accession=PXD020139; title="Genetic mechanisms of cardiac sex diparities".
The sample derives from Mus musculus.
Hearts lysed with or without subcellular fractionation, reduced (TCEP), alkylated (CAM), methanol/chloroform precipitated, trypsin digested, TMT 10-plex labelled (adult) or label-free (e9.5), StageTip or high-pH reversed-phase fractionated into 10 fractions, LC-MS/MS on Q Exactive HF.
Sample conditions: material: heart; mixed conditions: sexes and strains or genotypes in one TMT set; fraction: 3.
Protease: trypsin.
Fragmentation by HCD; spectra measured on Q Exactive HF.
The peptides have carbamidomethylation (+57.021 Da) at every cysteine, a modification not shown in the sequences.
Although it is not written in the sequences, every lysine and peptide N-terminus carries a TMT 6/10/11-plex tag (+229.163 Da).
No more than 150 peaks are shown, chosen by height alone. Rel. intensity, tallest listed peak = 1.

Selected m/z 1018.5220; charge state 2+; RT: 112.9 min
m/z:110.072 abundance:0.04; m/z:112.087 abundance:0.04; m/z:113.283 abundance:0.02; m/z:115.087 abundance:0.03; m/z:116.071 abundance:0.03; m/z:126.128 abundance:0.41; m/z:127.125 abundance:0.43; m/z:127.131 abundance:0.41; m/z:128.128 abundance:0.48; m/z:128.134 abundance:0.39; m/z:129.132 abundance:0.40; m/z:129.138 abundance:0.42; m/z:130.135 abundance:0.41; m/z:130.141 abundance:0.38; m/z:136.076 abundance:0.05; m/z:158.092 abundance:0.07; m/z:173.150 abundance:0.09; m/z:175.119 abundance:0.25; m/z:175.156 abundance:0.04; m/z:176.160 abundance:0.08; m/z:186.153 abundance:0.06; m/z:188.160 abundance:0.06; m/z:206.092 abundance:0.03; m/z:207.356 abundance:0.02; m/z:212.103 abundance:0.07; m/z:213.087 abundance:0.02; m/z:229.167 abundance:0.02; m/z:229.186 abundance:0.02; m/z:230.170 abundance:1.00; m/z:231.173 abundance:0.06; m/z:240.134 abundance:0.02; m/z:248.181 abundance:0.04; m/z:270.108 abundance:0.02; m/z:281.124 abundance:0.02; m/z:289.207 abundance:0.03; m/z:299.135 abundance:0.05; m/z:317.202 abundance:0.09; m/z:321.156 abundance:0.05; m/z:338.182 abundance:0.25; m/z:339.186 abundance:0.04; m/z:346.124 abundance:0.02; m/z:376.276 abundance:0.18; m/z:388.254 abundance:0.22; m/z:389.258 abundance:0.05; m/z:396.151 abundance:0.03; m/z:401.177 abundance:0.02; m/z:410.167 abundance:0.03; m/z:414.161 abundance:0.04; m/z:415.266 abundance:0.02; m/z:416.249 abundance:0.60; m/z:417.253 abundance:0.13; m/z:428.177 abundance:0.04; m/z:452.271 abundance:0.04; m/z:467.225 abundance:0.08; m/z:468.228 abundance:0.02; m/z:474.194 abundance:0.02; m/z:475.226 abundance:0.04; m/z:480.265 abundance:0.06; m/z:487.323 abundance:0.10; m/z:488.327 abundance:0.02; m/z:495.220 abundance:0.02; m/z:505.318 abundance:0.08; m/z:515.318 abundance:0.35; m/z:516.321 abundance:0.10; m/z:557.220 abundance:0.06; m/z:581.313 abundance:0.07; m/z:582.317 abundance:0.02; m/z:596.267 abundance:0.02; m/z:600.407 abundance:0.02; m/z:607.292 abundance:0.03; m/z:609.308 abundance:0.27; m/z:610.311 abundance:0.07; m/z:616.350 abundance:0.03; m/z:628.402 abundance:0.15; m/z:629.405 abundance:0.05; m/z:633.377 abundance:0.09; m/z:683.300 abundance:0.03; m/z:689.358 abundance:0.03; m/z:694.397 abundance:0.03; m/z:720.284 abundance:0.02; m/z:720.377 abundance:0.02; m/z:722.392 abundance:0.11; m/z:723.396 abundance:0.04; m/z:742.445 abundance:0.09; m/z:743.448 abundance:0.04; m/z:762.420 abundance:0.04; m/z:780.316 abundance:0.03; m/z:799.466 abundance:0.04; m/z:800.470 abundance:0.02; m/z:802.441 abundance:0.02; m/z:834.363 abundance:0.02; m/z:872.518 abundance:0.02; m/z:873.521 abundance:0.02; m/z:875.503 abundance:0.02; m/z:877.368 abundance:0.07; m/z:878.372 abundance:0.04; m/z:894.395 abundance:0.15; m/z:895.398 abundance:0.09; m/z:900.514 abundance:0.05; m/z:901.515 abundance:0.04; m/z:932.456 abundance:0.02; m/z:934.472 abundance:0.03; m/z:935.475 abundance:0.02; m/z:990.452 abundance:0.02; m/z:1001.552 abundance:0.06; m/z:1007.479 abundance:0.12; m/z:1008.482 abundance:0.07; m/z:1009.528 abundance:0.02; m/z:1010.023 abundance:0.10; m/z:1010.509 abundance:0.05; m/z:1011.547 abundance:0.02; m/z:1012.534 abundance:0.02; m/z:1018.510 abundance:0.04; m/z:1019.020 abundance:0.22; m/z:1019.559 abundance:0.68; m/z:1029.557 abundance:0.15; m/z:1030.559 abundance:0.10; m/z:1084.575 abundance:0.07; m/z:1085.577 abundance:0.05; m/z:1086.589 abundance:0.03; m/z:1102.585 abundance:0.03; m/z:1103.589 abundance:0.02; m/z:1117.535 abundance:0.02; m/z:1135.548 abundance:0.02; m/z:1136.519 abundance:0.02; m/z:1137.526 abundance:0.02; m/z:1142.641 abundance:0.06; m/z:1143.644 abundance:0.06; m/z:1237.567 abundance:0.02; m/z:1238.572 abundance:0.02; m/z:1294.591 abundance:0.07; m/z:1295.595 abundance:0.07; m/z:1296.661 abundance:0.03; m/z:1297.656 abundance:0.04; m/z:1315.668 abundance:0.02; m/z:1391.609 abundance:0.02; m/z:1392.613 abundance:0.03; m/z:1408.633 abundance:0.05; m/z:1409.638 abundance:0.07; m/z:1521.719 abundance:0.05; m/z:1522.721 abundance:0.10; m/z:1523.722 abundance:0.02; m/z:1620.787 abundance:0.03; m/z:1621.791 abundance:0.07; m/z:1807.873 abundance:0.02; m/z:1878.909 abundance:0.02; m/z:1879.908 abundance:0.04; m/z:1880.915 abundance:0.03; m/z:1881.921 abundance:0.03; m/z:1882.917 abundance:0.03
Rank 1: WVLNGTELPNSEEYR - near certain, 99%
Chemical formula: C88[13C]4H139N22[15N]O29
Theoretical neutral mass: 2035.0214 Da
Precursor mass error: +4.0 ppm
Explained intensity: 70%
Bonds covered: 13 of 14
Organism: Mus musculus
Neutral mass: 2035.029 Da
Order not shown by the fragments: P9-N10
Annotation:
  175.119 y1
  338.182 y2
  467.225 y3
  596.267 y4
  683.300 y5
  894.395 y7
  1007.479 y8
  1136.519 y9
  1237.567 y10
  1294.591 y11
  1408.633 y12
  1521.719 y13
  1620.787 y14
  416.249 b1
  515.318 b2
  628.402 b3
  742.445 b4
  799.466 b5
  900.514 b6
  1029.557 b7
  1142.641 b8
  158.092 y1-NH3
  321.156 y2-NH3
  780.316 y6-NH3
  877.368 y7-NH3
  990.452 y8-NH3
  1391.609 y12-NH3
  1011.547 b7-H2O
  1012.534 b7-NH3
  388.254 a1
  487.323 a2
  600.407 a3
  872.518 a6
  212.103 internal PN
  281.124 internal PNS-H2O
  299.135 internal PNS
  346.124 internal SEE
  428.177 internal PNSE
  557.220 internal PNSEE
  720.284 internal PNSEEY
  112.087 immonium R-NH3
  136.076 immonium Y
  230.170 tag ion
  126.128 reporter
  127.125 reporter
  127.131 reporter
  128.128 reporter
  128.134 reporter
  129.132 reporter
  129.138 reporter
  130.135 reporter
  130.141 reporter
  231.173 tag ion 13C
  339.186 y2 13C
  389.258 a1 13C
  417.253 b1 13C
  468.228 y3 13C
  488.327 a2 13C
  516.321 b2 13C
  629.405 b3 13C
  743.448 b4 13C
  800.470 b5 13C
  873.521 a6 13C
  878.372 y7-NH3 13C
  895.398 y7 13C
  901.515 b6 13C
  1008.482 y8 13C
  1030.559 b7 13C
  1137.526 y9 13C
  1143.644 b8 13C
  1238.572 y10 13C
  1295.595 y11 13C
  1392.613 y12-NH3 13C
  1409.638 y12 13C
  1522.721 y13 13C
  1523.722 y13 13C2